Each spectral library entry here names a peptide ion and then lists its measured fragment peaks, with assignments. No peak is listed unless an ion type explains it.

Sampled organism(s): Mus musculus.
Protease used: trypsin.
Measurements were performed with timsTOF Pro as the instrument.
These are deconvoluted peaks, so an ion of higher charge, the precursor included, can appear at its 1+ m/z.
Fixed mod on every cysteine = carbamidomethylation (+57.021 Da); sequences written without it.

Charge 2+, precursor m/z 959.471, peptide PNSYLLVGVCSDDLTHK
<pre>
1917.932 ... 100 "prec"
1343.659 ... 3 "y12"
1230.568 ... 6 "y11"
1131.509 ... 17 "y10"
1074.487 ... 1 "y9"
975.418 ... 5 "y8"
844.454 ... 3 "b8"
815.386 ... 1 "y7"
787.432 ... 14 "b7"
770.406 ... 2 "b7-NH3"
769.420 ... 1 "b7-H2O"
759.436 ... 3 "a7"
688.365 ... 12 "b6"
670.354 ... 3 "b6-H2O"
660.371 ... 4 "a6"
595.324 ... 1 "y5-H2O"
575.282 ... 12 "b5"
558.257 ... 2 "b5-NH3"
557.270 ... 1 "b5-H2O"
547.289 ... 3 "a5"
498.301 ... 2 "y4"
462.196 ... 8 "b4"
444.185 ... 2 "b4-H2O"
434.201 ... 2 "a4"
385.220 ... 3 "y3"
299.134 ... 2 "b3"
281.121 ... 1 "b3-H2O"
</pre>
Match confidence: 99%

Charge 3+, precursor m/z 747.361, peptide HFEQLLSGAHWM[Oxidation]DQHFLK
<pre>
2240.064 ... 100 "prec"
2103.002 ... 5 "y17"
2093.961 ... 2 "b17"
2076.944 ... 1 "b17-NH3"
2039.007 ... 2 "y17-CH4SO"
1980.879 ... 4 "b16"
1955.933 ... 7 "y16"
1891.942 ... 4 "y16-CH4SO"
1833.801 ... 5 "b15"
1805.821 ... 2 "a15"
1698.834 ... 1 "y14"
1696.753 ... 1 "b14"
1632.753 ... 2 "b14-CH4SO"
1585.756 ... 2 "y13"
1568.691 ... 1 "b13"
1257.573 ... 1 "y9"
1121.533 ... 2 "y8 iso1"
1120.521 ... 1 "y8"
983.500 ... 1 "b9"
969.464 ... 1 "y16-H2O++"
913.953 ... 1 "y15++"
881.951 ... 1 "y15-CH4SO++"
768.401 ... 2 "b6"
560.777 ... 2 "b10++"
414.173 ... 1 "b3"
285.133 ... 2 "b2"
257.143 ... 1 "a2"
</pre>
Match confidence: 95%